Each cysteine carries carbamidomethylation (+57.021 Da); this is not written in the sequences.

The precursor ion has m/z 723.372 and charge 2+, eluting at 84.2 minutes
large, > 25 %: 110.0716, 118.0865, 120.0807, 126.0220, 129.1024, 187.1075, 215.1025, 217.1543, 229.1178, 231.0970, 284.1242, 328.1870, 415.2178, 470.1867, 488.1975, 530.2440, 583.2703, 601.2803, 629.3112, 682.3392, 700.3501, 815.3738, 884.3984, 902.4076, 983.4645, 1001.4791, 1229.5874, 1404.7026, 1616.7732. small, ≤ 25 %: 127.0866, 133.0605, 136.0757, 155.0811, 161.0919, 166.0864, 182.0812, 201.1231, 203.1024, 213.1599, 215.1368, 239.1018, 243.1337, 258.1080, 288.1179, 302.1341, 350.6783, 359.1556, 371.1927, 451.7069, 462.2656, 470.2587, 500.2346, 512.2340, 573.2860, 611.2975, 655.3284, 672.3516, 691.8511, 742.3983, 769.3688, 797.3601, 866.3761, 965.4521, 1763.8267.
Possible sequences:
* TEGAELVDSVLDVV (almost certain)
Modifications: none | Elemental formula: C62H104N14O25 | Matched intensity: 68% | Precursor neutral mass: 1444.729 Da | Residues whose order the peaks leave open: T1-E2, L11-D12
Ion assignments:
118.0865 y1 +V
217.1543 y2 +V
231.0970 b2 +TE
288.1179 b3 +G
359.1556 b4 +A
488.1975 b5 +E
601.2803 b6 +L
700.3501 b7 +V
815.3738 b8 +D
902.4076 b9 +S
1001.4791 b10 +V
1229.5874 b12 +LD
470.1867 b5-H2O
583.2703 b6-H2O
682.3392 b7-H2O
797.3601 b8-H2O
884.3984 b9-H2O
983.4645 b10-H2O
203.1024 a2
573.2860 a6
672.3516 a7
187.1075 SV internal
201.1231 LD-CO internal
213.1599 LV internal
215.1025 VD internal
215.1368 EL-CO internal
229.1178 LD internal
243.1337 EL internal
258.1080 EGA internal
284.1242 VDS-H2O internal
302.1341 VDS internal
328.1870 LVD internal
371.1927 GAEL internal
415.2178 LVDS internal

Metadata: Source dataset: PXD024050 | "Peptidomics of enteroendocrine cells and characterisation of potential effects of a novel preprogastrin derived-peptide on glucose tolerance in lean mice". The sample was sourced from Mus musculus. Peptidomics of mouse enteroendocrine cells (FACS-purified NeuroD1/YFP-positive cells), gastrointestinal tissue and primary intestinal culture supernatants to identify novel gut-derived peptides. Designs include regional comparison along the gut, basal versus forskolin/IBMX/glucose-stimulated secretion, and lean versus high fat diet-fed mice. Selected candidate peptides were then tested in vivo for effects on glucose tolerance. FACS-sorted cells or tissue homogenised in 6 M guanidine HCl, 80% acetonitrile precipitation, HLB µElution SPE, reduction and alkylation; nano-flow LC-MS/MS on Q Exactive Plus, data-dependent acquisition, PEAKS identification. These peptides were analyzed without prior protease digestion.